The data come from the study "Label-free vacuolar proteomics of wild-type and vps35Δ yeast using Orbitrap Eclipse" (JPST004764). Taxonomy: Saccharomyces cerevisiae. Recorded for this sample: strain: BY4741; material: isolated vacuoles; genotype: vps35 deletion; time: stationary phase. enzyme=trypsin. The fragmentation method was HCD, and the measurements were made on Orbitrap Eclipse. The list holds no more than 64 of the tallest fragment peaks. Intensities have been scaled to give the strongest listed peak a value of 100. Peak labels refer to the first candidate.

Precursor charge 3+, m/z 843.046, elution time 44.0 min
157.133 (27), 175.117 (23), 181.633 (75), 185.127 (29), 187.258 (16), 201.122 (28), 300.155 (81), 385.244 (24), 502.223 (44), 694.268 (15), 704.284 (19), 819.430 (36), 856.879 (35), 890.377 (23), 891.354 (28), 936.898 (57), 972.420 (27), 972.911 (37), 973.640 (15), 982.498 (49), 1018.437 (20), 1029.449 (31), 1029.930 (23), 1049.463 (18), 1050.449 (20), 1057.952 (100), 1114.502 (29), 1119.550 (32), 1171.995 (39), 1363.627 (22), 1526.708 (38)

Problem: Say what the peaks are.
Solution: a2 157.133; y1 175.117; b2 185.127; SI internal 201.122; b3 300.155; y7 819.430; y13++ 856.879; y14++ 936.898; y15++ 972.420; y8 982.498; y16++ 1029.449; y17++ 1057.952; y18++ 1114.502; y9 1119.550; y19++ 1171.995; y11 1363.627; y12 1526.708

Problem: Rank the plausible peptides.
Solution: IADLGNAC[Carbamidomethyl]WYDEHYTNSIQTR
Assignment confidence: confident
Alternatives: none

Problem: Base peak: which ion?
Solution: Ion: y17++. m/z: 1057.952. Corresponds to the last 17 residues (GNACWYDEHYTNSIQTR), charge 2+.